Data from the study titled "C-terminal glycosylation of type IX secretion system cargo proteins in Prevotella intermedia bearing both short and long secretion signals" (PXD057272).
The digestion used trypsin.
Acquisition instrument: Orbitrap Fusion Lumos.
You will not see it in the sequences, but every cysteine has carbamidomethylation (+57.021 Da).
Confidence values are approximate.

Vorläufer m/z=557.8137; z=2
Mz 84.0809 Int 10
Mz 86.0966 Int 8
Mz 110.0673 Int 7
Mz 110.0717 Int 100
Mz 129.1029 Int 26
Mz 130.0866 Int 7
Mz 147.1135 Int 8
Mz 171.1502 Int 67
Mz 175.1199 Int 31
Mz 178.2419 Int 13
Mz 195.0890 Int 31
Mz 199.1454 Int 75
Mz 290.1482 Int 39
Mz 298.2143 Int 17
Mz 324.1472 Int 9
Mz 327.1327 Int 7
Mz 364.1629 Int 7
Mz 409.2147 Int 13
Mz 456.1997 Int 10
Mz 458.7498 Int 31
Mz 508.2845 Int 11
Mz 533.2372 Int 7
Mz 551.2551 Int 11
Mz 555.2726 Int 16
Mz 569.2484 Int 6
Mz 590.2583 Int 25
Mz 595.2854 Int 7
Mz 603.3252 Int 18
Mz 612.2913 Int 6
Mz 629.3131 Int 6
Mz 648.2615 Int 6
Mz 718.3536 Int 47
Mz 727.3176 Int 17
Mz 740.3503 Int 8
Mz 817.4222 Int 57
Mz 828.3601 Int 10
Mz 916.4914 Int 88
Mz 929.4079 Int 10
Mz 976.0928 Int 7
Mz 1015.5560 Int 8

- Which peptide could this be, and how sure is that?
  VVVVDENGKR
How sure: confident

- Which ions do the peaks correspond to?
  {"175.1199": "y1", "603.3252": "y5", "718.3536": "y6", "817.4222": "y7", "409.2147": "y7(2+)", "916.4914": "y8", "458.7498": "y8(2+)", "1015.5560": "y9", "508.2845": "y9(2+)", "199.1454": "b2", "298.2143": "b3", "171.1502": "a2", "84.0809": "immonium K-NH3"}
Probably co-isolated: HGFGGVGQTTHGQDDR [z=3] - b2 195.0890, y2 290.1482, b5 456.1997, y4 533.2372, b6 555.2726, y5 590.2583, b7 612.2913, y6 727.3176, b8 740.3503, y7 828.3601, y8 929.4079